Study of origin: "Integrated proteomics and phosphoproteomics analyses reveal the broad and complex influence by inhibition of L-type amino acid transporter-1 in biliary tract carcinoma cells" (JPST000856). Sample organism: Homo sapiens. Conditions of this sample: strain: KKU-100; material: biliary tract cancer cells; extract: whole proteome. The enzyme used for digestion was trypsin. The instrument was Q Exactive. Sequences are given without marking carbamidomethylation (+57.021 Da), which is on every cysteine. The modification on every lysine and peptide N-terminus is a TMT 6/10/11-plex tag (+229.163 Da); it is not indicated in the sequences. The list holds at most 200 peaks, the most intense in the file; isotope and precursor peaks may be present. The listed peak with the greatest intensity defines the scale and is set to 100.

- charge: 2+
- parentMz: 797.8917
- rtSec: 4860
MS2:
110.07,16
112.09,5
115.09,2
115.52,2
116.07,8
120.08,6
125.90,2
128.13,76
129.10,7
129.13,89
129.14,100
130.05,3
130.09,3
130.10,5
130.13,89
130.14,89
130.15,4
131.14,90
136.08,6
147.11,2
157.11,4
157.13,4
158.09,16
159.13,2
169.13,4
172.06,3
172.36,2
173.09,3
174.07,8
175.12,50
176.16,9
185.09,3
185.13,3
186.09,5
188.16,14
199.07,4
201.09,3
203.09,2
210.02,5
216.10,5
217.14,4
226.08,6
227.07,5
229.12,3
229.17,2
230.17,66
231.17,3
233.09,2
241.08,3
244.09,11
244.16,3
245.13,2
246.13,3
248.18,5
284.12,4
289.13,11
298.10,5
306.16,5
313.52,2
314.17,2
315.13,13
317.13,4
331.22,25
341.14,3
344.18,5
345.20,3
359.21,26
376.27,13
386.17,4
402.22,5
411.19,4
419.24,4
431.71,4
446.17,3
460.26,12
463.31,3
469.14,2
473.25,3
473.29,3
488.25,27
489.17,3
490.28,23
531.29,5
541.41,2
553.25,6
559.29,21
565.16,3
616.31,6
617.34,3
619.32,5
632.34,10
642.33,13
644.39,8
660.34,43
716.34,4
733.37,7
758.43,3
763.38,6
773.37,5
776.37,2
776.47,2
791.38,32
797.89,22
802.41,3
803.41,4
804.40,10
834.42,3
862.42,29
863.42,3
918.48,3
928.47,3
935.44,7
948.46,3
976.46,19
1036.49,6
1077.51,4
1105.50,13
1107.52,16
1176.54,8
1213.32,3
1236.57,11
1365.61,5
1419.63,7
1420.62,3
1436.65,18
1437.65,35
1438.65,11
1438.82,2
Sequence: EEATMANEALMR
Confidence: near certain
Modified residues: only the fixed ones
Calculated monoisotopic mass: 1593.7694 Da
Matched intensity: 79%
Protein match: Merlin (NF2, P35240)
Protein positions: 365-376
Neutral mass: 1593.769 Da
What each peak is:
  112.09 R-NH3 immonium
  128.13 reporter
  129.13 reporter
  129.14 reporter
  130.13 reporter
  130.14 reporter
  130.15 reporter
  131.14 reporter
  157.11 y1-H2O+
  157.13 int. AL-CO
  158.09 y1-NH3+
  173.09 int. AT
  175.12 y1+
  185.13 int. AL
  186.09 int. AN
  201.09 int. EA
  203.09 int. MA
  216.10 int. NE-CO
  217.14 int. LM-CO
  226.08 int. NE-H2O
  230.17 whole tag
  231.17 whole tag M+1
  233.09 int. TM
  244.09 int. NE
  245.13 int. LM
  289.13 y2-NH3+
  306.16 y2+
  314.17 int. EAL
  315.13 int. ANE
  317.13 int. MAN
  331.22 a1+
  359.21 b1+
  386.17 int. ANEA
  402.22 y3-NH3+
  419.24 y3+
  446.17 int. MANE
  460.26 a2+
  473.25 y4-NH3+
  488.25 b2+
  490.28 y4+
  531.29 a3+
  559.29 b3+
  619.32 y5+
  632.34 a4+
  642.33 b4-H2O+
  660.34 b4+
  716.34 y6-NH3+
  733.37 y6+
  763.38 a5+
  773.37 b5-H2O+
  791.38 b5+
  797.89 p++
  804.40 y7+
  834.42 a6+
  862.42 b6+
  863.42 b6+ M+1
  935.44 y8+
  948.46 a7+
  976.46 b7+
  1036.49 y9+
  1077.51 a8+
  1105.50 b8+
  1107.52 y10+
  1176.54 b9+
  1236.57 y11+